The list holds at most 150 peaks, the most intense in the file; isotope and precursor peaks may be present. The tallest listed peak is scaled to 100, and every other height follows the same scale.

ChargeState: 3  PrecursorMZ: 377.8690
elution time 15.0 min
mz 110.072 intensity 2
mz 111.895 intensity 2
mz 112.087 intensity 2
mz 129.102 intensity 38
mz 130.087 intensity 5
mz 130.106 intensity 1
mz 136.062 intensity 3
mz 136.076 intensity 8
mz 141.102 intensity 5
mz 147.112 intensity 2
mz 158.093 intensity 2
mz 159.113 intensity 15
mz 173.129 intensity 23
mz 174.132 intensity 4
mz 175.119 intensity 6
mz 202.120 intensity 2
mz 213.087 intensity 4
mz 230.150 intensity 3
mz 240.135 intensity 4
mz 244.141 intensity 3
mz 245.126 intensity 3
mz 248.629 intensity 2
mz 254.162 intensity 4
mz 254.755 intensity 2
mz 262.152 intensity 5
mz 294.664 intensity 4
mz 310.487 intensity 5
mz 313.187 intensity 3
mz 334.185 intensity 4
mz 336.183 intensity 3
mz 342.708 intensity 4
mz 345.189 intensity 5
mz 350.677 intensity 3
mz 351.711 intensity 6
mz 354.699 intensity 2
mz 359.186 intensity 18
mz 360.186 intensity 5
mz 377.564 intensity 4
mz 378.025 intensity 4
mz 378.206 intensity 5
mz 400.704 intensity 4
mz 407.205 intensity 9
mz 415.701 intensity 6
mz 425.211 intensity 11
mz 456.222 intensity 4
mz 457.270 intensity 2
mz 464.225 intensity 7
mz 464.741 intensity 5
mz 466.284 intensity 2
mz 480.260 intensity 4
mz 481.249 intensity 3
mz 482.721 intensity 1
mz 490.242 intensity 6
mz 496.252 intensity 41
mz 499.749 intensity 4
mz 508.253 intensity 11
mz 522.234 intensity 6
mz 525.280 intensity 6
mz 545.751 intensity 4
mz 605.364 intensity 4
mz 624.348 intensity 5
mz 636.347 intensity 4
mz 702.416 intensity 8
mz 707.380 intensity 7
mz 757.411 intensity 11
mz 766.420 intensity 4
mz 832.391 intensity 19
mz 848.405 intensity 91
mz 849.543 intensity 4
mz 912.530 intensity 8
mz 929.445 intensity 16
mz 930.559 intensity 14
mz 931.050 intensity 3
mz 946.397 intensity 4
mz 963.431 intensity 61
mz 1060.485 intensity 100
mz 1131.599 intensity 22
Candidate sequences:
#1 RSYTKAYSR (0.99)
Formula: C49H78N16O15
Calculated monoisotopic mass: 1130.5833 Da
Precursor mass error: +1.7 ppm
Matched intensity: 21%
Taxon: Homo sapiens
Measured neutral mass: 1130.585 Da
Residues the ladder does not order: R1-S2
Peak identities:
496.252	y4
1131.599	precursor
425.211	y3
508.253	b4
407.205	b3
136.076	Y immonium
707.380	b6
175.119	y1
490.242	b4-H2O
624.348	y5
262.152	y2
345.189	b6-H2O^2
636.347	b5
480.260	a4
245.126	y2-NH3
244.141	b2
248.629	y4^2
158.093	y1-NH3
112.087	R-NH3 immonium

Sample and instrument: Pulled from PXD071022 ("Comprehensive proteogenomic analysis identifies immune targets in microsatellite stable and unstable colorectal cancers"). The sample is from Homo sapiens. Recorded for this sample: material: primary tumor tissue (colon); clinical group: gastrointestinal stromal tumor; extract: HLA class I peptides (W6/32 immunoprecipitation). The workflow contained no protease digestion step. Acquisition was done on Orbitrap Ascend.